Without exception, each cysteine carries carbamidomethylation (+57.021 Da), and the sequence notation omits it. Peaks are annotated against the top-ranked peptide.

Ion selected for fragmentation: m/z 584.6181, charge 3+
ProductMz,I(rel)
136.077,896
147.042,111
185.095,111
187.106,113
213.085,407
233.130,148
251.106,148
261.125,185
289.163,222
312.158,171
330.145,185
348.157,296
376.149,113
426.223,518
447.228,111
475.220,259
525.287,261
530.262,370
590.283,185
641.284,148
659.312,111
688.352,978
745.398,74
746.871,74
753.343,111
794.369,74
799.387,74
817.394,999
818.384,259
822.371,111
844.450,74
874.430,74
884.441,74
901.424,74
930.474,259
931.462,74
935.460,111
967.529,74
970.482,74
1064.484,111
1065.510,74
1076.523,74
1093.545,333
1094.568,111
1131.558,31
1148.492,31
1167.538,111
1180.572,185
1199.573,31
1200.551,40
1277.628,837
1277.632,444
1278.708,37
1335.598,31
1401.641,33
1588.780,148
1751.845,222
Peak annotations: imm Y at 136.08, a2 at 233.13, b2 at 261.13, y2 at 289.16, PDV internal at 312.16, a3 at 348.16, b3 at 376.15, y3 at 426.22, a4 at 447.23, b4 at 475.22, y4 at 525.29, y13 3+ at 530.26, PSYLE internal at 590.28, b6-H2O at 641.28, b6 at 659.31, y5 at 688.35, PSYLEY internal at 753.34, a7 at 794.37, y6-H2O at 799.39, y6 at 817.39, b7 at 822.37, y7 at 930.47, b8 at 935.46, b9 at 1064.48, y8-NH3 at 1076.52, y8 at 1093.55, y9 at 1180.57, y10 at 1277.63, y13 at 1588.78, precursor at 1751.85
Call: YPDVPSYLEYVHNR, 0.99
Formula: C81H114N20O24
Precursor mass error: +0.6 ppm
Share of listed intensity explained: 74%
Residues the ladder does not order: N13-R14

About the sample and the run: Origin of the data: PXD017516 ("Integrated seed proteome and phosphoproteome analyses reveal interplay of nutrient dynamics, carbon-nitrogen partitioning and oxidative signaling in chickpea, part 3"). The sample was sourced from Cicer arietinum. Phosphoproteome study of chickpea seeds across three sequential developmental phases (nutrient synthesis, accumulation and utilization), spanning the photoheterotrophic developing seed to mature and germinating seeds. TiO2-enriched phosphopeptides from each phase were analysed in triplicate. Experimental condition: material: seed; extract: TiO2 phosphopeptide enrichment. Proteins were digested with trypsin. The experiment used TripleTOF 6600 as its mass spectrometer.